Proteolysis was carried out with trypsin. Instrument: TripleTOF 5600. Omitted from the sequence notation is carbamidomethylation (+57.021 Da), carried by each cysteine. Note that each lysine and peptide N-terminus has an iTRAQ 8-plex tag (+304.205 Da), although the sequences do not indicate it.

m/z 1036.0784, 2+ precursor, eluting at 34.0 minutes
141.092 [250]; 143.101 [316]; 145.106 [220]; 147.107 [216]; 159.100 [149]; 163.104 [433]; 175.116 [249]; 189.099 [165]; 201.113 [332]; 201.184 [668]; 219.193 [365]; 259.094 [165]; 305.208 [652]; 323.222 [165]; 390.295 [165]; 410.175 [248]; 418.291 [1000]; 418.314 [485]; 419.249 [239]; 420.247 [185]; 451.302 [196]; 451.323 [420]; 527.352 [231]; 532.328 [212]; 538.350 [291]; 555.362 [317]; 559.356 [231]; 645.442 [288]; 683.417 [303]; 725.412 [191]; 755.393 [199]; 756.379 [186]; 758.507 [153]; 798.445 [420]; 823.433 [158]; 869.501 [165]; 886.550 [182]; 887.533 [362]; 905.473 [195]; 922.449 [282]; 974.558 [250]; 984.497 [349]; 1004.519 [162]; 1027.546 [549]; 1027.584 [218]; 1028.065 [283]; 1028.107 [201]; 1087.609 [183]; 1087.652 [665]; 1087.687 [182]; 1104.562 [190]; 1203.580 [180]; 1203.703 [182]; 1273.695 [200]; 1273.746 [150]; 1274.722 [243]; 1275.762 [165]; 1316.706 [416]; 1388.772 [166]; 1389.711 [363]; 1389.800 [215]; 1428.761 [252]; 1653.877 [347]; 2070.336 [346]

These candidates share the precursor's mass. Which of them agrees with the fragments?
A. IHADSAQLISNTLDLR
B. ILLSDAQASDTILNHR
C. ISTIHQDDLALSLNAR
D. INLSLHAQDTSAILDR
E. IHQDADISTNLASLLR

IHQDADISTNLASLLR, labeled E. Per candidate, the matched b and y ions number 5 for A, 4 for B, 3 for C, 3 for D and 12 for E.

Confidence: 99%
Marked peaks: 175.116 y1; 390.295 a1; 418.291 b1; 527.352 a2; 555.362 b2; 559.356 y5; 683.417 b3; 798.445 b4; 887.533 y8; 974.558 y9; 984.497 b6; 1027.546 parent-NH3²⁺; 1087.652 y10; 1273.695 y12; 1653.877 y15